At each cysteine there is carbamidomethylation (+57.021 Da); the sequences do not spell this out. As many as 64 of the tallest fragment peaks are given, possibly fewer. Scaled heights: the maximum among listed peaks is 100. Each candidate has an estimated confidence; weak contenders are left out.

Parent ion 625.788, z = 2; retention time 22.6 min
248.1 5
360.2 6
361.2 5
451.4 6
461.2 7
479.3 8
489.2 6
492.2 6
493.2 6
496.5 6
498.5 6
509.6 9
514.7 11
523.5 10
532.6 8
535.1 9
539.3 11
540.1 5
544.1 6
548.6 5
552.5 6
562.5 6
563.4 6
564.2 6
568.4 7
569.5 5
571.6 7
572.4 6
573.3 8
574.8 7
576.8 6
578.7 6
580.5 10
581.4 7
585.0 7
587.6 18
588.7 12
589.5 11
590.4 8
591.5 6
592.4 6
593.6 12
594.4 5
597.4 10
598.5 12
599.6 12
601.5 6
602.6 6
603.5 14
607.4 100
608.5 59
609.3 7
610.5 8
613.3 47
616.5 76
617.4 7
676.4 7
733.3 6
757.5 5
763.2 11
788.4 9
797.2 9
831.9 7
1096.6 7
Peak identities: -
Peptide: unidentified

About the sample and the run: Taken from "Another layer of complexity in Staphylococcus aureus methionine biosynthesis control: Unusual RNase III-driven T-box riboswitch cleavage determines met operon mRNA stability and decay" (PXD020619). Organism of origin: Staphylococcus aureus subsp. aureus str. Newman. Protein cleavage by trypsin. Fragmentation was carried out by CID. Expect fragment mass errors of up to 0.5 m/z.